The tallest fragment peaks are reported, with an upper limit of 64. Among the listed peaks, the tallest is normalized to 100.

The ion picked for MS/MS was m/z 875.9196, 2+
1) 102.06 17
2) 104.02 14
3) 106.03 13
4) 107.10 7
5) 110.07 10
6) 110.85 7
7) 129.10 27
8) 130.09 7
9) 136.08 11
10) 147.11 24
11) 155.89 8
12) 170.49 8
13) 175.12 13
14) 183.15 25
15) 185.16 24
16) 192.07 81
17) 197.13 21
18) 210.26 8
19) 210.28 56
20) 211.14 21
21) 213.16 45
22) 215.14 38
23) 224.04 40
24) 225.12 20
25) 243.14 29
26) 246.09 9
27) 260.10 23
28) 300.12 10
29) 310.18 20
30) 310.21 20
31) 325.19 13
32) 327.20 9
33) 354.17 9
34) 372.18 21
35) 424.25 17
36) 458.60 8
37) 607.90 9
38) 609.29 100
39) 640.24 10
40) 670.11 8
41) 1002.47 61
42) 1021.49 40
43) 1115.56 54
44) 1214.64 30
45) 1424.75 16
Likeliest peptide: ELEMNIGNQLPSDYK - fairly confident
Calculated mass: 1749.8244 Da; Error: +0.2 ppm; Backbone bonds with an ion: 6 of 14; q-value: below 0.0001; Protein: SPbeta prophage-derived uncharacterized protein YokK (yokK, O31996); Protein positions: 31-45; Protein's organism: Bacillus subtilis
Peaks accounted for:
1) 102.06 17 <a1>
2) 104.02 14 <?>
3) 106.03 13 <?>
4) 107.10 7 <?>
5) 110.07 10 <?>
6) 110.85 7 <?>
7) 129.10 27 <y1-18>
8) 130.09 7 <y1-17>
9) 136.08 11 <imm Y>
10) 147.11 24 <y1>
11) 155.89 8 <?>
12) 170.49 8 <?>
13) 175.12 13 <?>
14) 183.15 25 <?>
15) 185.16 24 <?>
16) 192.07 81 <?>
17) 197.13 21 <?>
18) 210.26 8 <?>
19) 210.28 56 <?>
20) 211.14 21 <?>
21) 213.16 45 <?>
22) 215.14 38 <a2>
23) 224.04 40 <?>
24) 225.12 20 <b2-18>
25) 243.14 29 <b2>
26) 246.09 9 <?>
27) 260.10 23 <?>
28) 300.12 10 <?>
29) 310.18 20 <y2>
30) 310.21 20 <?>
31) 325.19 13 <?>
32) 327.20 9 <?>
33) 354.17 9 <b3-18>
34) 372.18 21 <b3>
35) 424.25 17 <?>
36) 458.60 8 <?>
37) 607.90 9 <?>
38) 609.29 100 <y5>
39) 640.24 10 <?>
40) 670.11 8 <?>
41) 1002.47 61 <?>
42) 1021.49 40 <y9>
43) 1115.56 54 <?>
44) 1214.64 30 <?>
45) 1424.75 16 <?>

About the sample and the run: Sample organism: Bacillus subtilis subsp. subtilis str. 168. Conditions of this sample: strain: 168. For digestion, trypsin was used. MS instrument: Q Exactive.